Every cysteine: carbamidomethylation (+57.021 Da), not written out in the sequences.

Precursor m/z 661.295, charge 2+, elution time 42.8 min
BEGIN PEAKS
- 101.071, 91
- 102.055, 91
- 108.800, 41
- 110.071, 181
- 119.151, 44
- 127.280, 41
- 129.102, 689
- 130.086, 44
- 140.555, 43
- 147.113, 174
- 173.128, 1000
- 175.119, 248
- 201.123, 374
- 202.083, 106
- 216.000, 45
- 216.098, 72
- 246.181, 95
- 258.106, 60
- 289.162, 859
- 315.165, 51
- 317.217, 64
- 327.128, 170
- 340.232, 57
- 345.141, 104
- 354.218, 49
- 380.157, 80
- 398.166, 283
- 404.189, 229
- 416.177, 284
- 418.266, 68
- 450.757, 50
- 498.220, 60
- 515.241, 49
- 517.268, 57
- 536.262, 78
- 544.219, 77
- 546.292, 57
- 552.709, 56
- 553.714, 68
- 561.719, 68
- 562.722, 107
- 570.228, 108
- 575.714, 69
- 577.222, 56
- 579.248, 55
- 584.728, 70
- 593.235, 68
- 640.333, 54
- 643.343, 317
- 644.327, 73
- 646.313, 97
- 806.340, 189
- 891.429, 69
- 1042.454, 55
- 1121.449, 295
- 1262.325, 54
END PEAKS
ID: TVNSNCEIN[Deamidated]NR (prob. 0.95)
Elemental formula: C50H84N18O22S
From protein: Pericentriolar material 1 protein (PCM1, Q15154)
Residues: 577-587
Protein's organism: Homo sapiens
Residues whose order the peaks leave open: T1-V2, S4-N5
Assignments:
immonium E 102.06
a2+ 173.13
y1+ 175.12
b2+ 201.12
internal-NS 202.08
y2+ 289.16
b3+ 315.17
y3+ 404.19
y4+ 517.27
y5+ 646.31
y6+ 806.34
y9+ 1121.45

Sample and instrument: Material from Homo sapiens was analysed. Conditions of this sample: strain: primary erythroid progenitor (CFU-E) cells; material: whole cell lysate; clinical group: healthy donor; treatment: unstimulated, growth factor deprived; method: label-free LC-MS/MS, Q Exactive. The peptides result from digestion with trypsin. Fragmentation | HCD.